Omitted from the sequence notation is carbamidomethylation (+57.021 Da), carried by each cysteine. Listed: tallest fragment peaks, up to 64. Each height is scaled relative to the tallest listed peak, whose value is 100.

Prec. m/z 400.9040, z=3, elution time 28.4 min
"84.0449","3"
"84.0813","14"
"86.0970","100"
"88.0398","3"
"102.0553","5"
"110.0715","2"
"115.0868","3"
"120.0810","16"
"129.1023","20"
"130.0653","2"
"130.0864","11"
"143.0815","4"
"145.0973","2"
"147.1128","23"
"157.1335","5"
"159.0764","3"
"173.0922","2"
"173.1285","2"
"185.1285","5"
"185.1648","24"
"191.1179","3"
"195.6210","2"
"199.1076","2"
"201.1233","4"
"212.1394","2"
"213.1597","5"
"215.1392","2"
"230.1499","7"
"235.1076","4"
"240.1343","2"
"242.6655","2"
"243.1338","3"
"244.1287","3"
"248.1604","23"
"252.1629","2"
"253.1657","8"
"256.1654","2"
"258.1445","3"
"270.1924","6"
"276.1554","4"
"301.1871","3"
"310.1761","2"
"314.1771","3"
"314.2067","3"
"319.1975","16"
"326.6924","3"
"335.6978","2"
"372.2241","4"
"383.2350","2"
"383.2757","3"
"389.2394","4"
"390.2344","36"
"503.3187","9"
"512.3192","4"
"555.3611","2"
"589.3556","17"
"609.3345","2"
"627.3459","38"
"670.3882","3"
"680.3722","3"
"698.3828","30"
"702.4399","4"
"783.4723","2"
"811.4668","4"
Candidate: LRIEDALAATK (99%)
Mods: none
Chemical formula: C52H93N15O17
Calculated monoisotopic mass: 1199.6874 Da
Error: +2.3 ppm
Matched intensity: 78%
Cleavages seen: 9 of 10
Source protein: Chaperonin GroEL (groEL, P48212)
Position in protein: 392-402
Neutral mass: 1199.690 Da
Peak annotations:
| m/z | ion |
|---|---|
| 84.0449 | immonium E-H2O |
| 84.0813 | immonium K-NH3 |
| 86.0970 | immonium L/I |
| 88.0398 | immonium D |
| 102.0553 | immonium E |
| 115.0868 | int AA-CO |
| 129.1023 | y1-H2O |
| 130.0864 | y1-NH3 |
| 143.0815 | int AA |
| 145.0973 | int AT-CO |
| 147.1128 | y1 |
| 157.1335 | int AL-CO |
| 173.0922 | int AT |
| 185.1285 | int AL |
| 195.6210 | y4^2 |
| 215.1392 | int IE-CO |
| 230.1499 | y2-H2O |
| 243.1338 | int IE |
| 244.1287 | int AAT |
| 248.1604 | y2 |
| 252.1629 | y5^2 |
| 253.1657 | b2-NH3 |
| 256.1654 | int ALA |
| 270.1924 | b2 |
| 301.1871 | y3-H2O |
| 314.1771 | b5^2 |
| 319.1975 | y3 |
| 372.2241 | y4-H2O |
| 383.2757 | b3 |
| 390.2344 | y4 |
| 503.3187 | y5 |
| 512.3192 | b4 |
| 609.3345 | b5-H2O |
| 627.3459 | b5 |
| 670.3882 | a6 |
| 680.3722 | b6-H2O |
| 698.3828 | b6 |
| 783.4723 | a7 |
| 811.4668 | b7 |

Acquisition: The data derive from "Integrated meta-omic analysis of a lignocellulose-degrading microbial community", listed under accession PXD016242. Recorded for this sample: organism: SEM1b microbial consortium (Ruminiclostridium thermocellum, Coprothermobacter proteolyticus, Methanothermobacter thermautotrophicus and others); material: cells from culture; medium: spruce cellulose medium; time: 23 h. enzyme=trypsin. Acquisition: HCD on Q Exactive.